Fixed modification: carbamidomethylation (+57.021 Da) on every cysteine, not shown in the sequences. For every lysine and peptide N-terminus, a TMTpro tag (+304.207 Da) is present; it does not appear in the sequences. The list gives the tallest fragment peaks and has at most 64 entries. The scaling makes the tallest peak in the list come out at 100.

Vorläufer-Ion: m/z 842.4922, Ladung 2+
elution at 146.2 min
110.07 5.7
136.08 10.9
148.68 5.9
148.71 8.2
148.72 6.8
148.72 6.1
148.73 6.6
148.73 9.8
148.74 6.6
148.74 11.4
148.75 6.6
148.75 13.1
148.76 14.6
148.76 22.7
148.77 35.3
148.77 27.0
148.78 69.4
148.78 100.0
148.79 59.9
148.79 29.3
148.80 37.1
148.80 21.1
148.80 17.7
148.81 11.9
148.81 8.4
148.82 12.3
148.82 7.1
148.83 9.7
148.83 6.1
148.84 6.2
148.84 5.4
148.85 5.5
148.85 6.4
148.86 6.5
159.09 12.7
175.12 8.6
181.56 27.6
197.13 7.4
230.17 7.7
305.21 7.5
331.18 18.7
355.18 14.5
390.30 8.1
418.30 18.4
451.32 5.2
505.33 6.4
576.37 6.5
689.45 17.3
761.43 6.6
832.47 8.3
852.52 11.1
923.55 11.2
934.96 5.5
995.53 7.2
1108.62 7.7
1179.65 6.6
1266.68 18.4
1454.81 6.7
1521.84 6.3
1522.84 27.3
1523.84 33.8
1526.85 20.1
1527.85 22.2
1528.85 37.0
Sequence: LSALYALWSLSR (secure, 99%)
Modified residues: only the fixed ones
Calculated mass: 1682.9680 Da
Error: +1.1 ppm
From protein: Peroxisomal acyl-coenzyme A oxidase 3 (ACOX3, O15254)
Protein's organism: Homo sapiens
Ions assigned:
m/z 1266.68: y11
m/z 418.30: b1
m/z 689.45: b4
m/z 159.09: W immonium
m/z 923.55: b6
m/z 852.52: b5
m/z 136.08: Y immonium
m/z 175.12: y1
m/z 832.47: y7
m/z 390.30: a1
m/z 1108.62: y9
m/z 305.21: intact tag
m/z 995.53: y8
m/z 1179.65: y10
m/z 761.43: y6
m/z 576.37: b3
m/z 505.33: b2

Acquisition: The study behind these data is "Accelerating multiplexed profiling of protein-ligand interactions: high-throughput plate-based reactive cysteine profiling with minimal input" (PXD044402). Sample: Homo sapiens. Sample details: strain: HEK293T; material: cell lysate; extract: DBIA-labelled cysteine peptides, streptavidin enrichment. The protein sample was treated with trypsin for digestion. MS2 spectra: HCD, acquired on Orbitrap Eclipse.